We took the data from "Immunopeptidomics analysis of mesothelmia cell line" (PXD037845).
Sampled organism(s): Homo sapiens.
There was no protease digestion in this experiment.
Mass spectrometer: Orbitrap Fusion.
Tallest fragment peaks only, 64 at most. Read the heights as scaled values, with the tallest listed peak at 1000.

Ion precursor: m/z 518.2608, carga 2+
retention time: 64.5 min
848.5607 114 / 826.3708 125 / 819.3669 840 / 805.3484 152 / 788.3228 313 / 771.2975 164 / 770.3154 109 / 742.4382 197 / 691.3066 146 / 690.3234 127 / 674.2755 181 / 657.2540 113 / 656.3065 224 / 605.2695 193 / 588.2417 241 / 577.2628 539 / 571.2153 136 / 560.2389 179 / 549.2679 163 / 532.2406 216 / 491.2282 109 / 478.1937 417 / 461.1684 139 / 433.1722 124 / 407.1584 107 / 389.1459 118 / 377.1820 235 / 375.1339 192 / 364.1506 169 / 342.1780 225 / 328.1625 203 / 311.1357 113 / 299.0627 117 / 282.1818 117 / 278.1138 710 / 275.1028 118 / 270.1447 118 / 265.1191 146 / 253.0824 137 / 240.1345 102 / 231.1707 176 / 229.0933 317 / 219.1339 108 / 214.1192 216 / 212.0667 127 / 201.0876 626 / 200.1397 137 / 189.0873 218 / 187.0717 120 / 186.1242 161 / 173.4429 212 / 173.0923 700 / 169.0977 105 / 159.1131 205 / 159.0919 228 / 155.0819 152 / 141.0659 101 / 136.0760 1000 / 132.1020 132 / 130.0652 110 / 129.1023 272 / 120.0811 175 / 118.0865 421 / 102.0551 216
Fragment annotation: {"118.0865": "y1 +V", "231.1707": "y2 +L", "201.0876": "b2 +AE", "364.1506": "b3 +Y", "478.1937": "b4 +N", "577.2628": "b5 +V", "691.3066": "b6 +N", "805.3484": "b7 +N", "461.1684": "b4-NH3", "560.2389": "b5-NH3", "674.2755": "b6-NH3", "788.3228": "b7-NH3", "173.0923": "a2", "549.2679": "a5", "328.1625": "internal NVN", "342.1780": "internal NNL", "377.1820": "internal YNV", "389.1459": "internal EYN-H2O", "407.1584": "internal EYN", "491.2282": "internal YNVN", "102.0551": "immonium E", "136.0760": "immonium Y"}
Shortlist:
1. AEYNVNNLV | 0.99
Mods: none
Formula: C45H70N12O16
Calculated monoisotopic mass: 1034.5033 Da
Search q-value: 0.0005
Protein: Fatty acid synthase (FASN, P49327)
Location: 732-740
Measured neutral mass: 1034.507 Da
Residues whose order the peaks leave open: A1-E2